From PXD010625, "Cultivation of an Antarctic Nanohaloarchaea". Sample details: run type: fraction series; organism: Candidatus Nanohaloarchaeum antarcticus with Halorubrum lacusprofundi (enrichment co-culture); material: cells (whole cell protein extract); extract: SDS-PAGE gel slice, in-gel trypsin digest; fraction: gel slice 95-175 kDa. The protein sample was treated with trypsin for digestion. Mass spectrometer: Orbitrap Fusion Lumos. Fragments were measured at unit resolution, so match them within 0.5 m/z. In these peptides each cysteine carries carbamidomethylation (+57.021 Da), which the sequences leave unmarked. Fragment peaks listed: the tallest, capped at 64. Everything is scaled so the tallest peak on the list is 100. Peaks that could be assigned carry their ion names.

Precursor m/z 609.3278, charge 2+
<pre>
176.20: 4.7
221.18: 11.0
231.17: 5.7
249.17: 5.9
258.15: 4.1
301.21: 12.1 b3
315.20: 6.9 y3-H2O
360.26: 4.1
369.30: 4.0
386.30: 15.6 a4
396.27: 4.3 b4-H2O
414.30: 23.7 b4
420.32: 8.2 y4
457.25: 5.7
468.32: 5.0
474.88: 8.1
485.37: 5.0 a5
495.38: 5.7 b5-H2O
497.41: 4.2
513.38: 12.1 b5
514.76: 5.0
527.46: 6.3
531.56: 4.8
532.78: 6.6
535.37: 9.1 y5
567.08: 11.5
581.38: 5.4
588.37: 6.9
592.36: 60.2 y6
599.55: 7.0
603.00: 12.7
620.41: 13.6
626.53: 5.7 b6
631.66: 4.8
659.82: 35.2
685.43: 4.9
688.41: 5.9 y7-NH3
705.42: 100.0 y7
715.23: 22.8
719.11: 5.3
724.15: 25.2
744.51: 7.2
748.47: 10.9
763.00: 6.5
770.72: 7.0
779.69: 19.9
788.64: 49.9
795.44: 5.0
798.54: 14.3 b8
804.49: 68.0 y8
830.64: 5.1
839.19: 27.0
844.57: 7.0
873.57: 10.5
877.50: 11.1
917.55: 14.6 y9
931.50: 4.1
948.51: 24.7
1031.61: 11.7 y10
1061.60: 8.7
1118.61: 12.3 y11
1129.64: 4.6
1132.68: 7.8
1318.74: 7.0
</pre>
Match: VSNLVLGDSTGR 99%
Mods: none | Calculated mass: 1216.6412 Da | Precursor error: -0.1 ppm | Explained intensity: 46% | Measured neutral mass: 1216.641 Da | Order not shown by the fragments: S9-R12